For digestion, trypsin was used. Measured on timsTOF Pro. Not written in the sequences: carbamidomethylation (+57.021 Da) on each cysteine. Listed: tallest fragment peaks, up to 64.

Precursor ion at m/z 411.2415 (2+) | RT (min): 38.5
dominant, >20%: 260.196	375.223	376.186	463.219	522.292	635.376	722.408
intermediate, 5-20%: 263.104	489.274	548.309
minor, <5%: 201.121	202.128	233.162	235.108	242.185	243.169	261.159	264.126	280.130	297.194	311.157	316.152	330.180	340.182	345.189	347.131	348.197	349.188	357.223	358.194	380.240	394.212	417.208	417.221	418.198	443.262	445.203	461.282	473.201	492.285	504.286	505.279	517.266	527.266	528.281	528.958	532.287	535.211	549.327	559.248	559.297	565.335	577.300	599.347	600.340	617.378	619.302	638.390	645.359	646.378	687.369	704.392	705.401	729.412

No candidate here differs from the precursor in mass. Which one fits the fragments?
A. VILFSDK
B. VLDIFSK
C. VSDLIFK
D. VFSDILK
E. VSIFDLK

E, peptide VSIFDLK.

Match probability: 0.99
Matched peaks: 201.121 SI internal, 235.108 FD-28 internal, 242.185 y2-18, 243.169 y2-17, 260.196 y2, 261.159 IF internal, 263.104 FD internal, 358.194 y3-17, 375.223 y3, 376.186 IFD internal, 463.219 SIFD internal, 489.274 IFDL internal, 504.286 y4-18, 522.292 y4, 635.376 y5, 704.392 y6-18, 722.408 y6